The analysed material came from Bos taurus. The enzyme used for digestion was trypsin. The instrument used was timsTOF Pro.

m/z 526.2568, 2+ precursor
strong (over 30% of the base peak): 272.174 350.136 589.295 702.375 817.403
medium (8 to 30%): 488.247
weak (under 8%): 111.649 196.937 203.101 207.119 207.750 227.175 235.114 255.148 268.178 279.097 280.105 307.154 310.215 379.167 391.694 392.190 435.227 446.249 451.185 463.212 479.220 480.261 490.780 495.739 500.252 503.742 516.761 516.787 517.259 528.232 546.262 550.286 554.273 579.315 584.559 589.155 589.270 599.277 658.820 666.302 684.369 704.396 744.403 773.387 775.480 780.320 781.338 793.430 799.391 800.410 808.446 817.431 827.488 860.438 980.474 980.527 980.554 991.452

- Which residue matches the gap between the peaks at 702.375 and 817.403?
  The observed gap, 115.028, agrees with the residue mass of aspartate (D), 115.027.

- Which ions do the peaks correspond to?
  internal-TT 203.10, y2-NH3 255.15, y2 272.17, internal-YD 279.10, b3 350.14, a4 435.23, b4 463.21, y4 488.25, prec-H2O++ 517.26, b5-H2O 546.26, y5 589.30, y6-H2O 684.37, y6 702.38, y7-H2O 799.39, y7 817.40, y8 980.47

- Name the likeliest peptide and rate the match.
  AYDLTTDPR
Match confidence: very strong, 99%